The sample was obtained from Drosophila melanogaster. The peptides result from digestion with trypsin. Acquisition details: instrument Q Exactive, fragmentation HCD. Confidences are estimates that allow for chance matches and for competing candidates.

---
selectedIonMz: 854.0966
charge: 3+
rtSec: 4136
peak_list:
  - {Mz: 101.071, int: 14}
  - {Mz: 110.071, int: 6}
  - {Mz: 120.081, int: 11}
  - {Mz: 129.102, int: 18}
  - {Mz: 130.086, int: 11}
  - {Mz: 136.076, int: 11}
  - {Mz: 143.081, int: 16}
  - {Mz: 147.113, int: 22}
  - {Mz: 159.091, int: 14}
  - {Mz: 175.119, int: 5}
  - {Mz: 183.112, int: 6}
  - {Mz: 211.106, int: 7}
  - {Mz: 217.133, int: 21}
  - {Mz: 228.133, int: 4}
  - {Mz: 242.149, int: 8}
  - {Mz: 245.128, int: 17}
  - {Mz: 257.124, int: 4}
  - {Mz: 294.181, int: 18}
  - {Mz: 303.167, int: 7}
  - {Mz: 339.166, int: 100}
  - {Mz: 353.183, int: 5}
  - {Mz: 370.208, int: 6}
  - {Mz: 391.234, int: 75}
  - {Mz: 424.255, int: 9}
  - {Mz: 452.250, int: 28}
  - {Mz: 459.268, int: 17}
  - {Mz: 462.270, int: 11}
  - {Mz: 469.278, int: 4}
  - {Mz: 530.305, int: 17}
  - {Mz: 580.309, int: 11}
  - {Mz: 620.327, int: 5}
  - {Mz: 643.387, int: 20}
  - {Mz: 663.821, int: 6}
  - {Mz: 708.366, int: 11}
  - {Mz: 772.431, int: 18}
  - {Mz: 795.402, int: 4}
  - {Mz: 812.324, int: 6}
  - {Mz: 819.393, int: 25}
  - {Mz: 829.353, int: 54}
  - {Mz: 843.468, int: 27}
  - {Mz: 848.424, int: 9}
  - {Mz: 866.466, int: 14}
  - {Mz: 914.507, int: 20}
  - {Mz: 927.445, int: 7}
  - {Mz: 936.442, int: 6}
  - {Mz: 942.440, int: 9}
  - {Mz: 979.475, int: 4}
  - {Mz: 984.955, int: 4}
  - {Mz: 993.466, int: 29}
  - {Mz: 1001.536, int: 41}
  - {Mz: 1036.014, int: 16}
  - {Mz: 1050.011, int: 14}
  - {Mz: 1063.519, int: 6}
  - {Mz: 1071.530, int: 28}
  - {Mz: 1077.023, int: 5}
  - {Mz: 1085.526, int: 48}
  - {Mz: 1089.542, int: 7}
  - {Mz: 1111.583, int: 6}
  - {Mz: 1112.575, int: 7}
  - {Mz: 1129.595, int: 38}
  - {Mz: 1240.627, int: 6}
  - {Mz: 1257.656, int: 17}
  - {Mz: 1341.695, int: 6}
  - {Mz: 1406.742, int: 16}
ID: RGGGGGGSQDLPMRPVDFSNLAPFK
Confidence in the match: fairly confident, 90%
Competing matches: none
Mods: none; Molecular formula: C111H174N34O34S; Mass error: +1.1 ppm; Matched intensity: 39%; Cleavages seen: 10 of 24; From protein: ATP-dependent RNA helicase p62 (Rm62, P19109); Protein's organism: Drosophila melanogaster; Stretches of unproven order: R1-D10, P12-R14, P15-D17, F18-S19
Ions assigned: immonium Q (101.07), immonium F (120.08), y1-18 (129.10), y1-17 (130.09), y1 (147.11), y2 (294.18), y3 (391.23), y4 (462.27), b14^2+ (663.82), b10-17 (812.32), b17^2+ (819.39), b10 (829.35), precursor-17^3+ (848.42), y15^2+ (866.47), b19-18^2+ (927.45), b19^2+ (936.44), b11 (942.44), b20-17^2+ (984.96), b20^2+ (993.47), b21^2+ (1050.01), b22^2+ (1085.53)